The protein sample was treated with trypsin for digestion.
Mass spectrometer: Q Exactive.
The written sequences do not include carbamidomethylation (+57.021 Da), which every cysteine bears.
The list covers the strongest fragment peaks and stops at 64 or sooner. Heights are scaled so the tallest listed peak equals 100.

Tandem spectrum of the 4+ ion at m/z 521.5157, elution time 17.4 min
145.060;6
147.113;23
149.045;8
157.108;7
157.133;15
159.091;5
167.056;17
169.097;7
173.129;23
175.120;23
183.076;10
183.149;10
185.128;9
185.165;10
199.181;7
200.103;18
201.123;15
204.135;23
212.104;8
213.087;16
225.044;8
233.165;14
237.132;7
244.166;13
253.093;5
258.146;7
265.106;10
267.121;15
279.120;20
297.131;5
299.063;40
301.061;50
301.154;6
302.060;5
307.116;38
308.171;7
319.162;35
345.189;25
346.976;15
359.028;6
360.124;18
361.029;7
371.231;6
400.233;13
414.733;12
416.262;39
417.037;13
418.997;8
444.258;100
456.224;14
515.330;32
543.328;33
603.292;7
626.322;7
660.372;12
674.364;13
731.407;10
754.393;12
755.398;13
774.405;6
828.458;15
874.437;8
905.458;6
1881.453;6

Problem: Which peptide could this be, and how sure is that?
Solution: RSTVVPDM[Oxidation]IGHTFAVHN[Deamidated]GK 0.98

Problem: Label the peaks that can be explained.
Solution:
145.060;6 ?
147.113;23 y1
149.045;8 ?
157.108;7 ?
157.133;15 ?
159.091;5 ?
167.056;17 ?
169.097;7 ?
173.129;23 ?
175.120;23 ?
183.076;10 ?
183.149;10 ?
185.128;9 ?
185.165;10 ?
199.181;7 ?
200.103;18 ?
201.123;15 ?
204.135;23 y2
212.104;8 ?
213.087;16 ?
225.044;8 ?
233.165;14 ?
237.132;7 ?
244.166;13 ?
253.093;5 ?
258.146;7 ?
265.106;10 ?
267.121;15 ?
279.120;20 ?
297.131;5 ?
299.063;40 ?
301.061;50 ?
301.154;6 ?
302.060;5 ?
307.116;38 ?
308.171;7 int IGH
319.162;35 y3
345.189;25 b3
346.976;15 ?
359.028;6 ?
360.124;18 int PDM[Oxidation]
361.029;7 ?
371.231;6 ?
400.233;13 ?
414.733;12 ?
416.262;39 a4
417.037;13 ?
418.997;8 ?
444.258;100 b4
456.224;14 y4
515.330;32 a5
543.328;33 b5
603.292;7 ?
626.322;7 y6
660.372;12 ?
674.364;13 ?
731.407;10 ?
754.393;12 ?
755.398;13 b7
774.405;6 ?
828.458;15 ?
874.437;8 y8
905.458;6 ?
1881.453;6 ?

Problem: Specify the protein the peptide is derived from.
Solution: Small ribosomal subunit protein uS19 (rpsS, A0A0K2G9L0), residues 37 to 55.

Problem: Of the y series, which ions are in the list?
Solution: y1, y2, y3, y4, y6 and y8.

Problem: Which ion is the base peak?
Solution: For m/z 444.258, the assignment is b4: the first 4 residues (RSTV), charge 1+.